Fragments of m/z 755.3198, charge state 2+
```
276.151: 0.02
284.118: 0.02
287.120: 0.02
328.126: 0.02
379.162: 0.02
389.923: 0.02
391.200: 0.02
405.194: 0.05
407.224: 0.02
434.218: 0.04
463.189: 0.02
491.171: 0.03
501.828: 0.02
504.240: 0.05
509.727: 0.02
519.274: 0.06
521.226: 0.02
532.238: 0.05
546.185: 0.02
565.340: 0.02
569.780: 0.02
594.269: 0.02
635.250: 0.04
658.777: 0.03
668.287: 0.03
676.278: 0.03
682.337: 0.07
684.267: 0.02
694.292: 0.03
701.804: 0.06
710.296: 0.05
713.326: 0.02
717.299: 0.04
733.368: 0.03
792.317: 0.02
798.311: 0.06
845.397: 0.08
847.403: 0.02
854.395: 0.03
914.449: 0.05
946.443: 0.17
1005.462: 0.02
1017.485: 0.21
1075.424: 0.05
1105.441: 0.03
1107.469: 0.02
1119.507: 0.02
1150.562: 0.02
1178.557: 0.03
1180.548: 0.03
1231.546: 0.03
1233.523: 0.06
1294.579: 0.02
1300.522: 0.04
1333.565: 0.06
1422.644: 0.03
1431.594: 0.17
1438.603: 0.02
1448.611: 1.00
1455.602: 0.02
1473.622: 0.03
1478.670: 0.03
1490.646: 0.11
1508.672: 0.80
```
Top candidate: TGLYNYYDDEKE (prob. 0.85) / other (prob. 0.15)
Calculated monoisotopic mass: 1508.6307 Da; Precursor error: -3.8 ppm; Cleavages seen: 6 of 11; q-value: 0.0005; Protein: Serpin H1 (Serpinh1, P29457); Residues: 239-250; Protein's organism: Rattus norvegicus; Residues whose order the peaks leave open: T1-G2, L3-Y4, N5-Y6, K11-E12
Assigned peaks: 276.151: y2, 405.194: y3, 532.238: b5-17, 635.250: y5, 676.278: y10^2, 798.311: y6, 1075.424: y8, 1105.441: b9, 1333.565: y10-18

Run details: Organism of origin: Rattus norvegicus. Conditions of this sample: material: mesenteric artery; extract: anti-acetylated tubulin immunoprecipitation, trypsin and Glu-C digest. The digest was prepared with trypsin. Acquisition instrument: timsTOF Pro. Fragments with a clear isotope pattern were recalculated as singly charged ions.